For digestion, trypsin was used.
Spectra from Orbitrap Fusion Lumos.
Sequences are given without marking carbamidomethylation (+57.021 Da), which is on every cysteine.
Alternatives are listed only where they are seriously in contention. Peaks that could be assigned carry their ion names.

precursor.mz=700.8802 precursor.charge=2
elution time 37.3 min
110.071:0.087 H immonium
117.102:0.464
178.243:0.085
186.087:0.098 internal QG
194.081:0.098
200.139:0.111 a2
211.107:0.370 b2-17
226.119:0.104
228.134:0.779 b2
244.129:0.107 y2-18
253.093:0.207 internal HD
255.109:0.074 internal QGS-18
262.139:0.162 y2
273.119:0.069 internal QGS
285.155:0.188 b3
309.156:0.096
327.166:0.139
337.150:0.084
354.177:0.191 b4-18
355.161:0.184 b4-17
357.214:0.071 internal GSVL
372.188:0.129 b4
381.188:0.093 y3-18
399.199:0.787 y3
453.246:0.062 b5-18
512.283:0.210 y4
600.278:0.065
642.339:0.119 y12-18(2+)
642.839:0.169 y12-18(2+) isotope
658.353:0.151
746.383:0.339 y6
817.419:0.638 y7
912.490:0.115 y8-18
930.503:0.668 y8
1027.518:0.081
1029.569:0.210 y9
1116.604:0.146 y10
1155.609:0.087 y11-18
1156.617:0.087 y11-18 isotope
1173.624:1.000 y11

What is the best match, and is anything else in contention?
VQGSVLASFIHDK, 99%

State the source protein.
Outer membrane vitamin B12 receptor protein (PI172_1432, A0AAD1BJ00), residues 389 to 401 (other genes whose proteins hold it: 12).

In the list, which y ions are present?
y2, y3, y4, y6, y7, y8, y9, y10 and y11.

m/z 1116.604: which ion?
m/z 1116.604 is labelled y10, which refers to the last 10 residues (SVLASFIHDK), charge 1+.